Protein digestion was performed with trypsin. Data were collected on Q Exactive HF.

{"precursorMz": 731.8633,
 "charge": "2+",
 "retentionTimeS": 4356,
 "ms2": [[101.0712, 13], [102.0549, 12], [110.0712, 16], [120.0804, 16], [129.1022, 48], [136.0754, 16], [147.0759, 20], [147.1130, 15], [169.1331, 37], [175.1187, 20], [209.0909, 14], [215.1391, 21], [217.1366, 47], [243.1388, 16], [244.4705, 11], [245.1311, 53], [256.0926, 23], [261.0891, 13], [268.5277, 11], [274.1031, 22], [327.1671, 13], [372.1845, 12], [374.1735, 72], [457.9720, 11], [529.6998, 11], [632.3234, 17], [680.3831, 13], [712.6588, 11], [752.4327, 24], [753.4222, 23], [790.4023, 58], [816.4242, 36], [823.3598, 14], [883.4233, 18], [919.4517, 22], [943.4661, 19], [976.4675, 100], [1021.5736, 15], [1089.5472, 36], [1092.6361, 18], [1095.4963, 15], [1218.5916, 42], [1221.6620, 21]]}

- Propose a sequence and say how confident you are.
  LMEIGEGTSEIQR
ID confidence: confident

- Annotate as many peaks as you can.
  - 101.07: imm(Q)
- 102.05: imm(E)
- 175.12: y1
- 217.14: a2
- 245.13: b2
- 261.09: internal-ME
- 374.17: b3
- 790.40: y7
- 919.45: y8
- 976.47: y9
- 1089.55: y10
- 1218.59: y11

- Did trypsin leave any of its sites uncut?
  Missed sites: 0.

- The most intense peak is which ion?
  At m/z 976.4675: y9, corresponding to the last 9 residues (GEGTSEIQR), charge 1+.

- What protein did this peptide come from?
  Acyl-CoA dehydrogenase, short-chain specific (BATR1942_07185, A0ABM5LX68), residues 359 to 371.

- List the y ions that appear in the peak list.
  y1, y7, y8, y9, y10 and y11.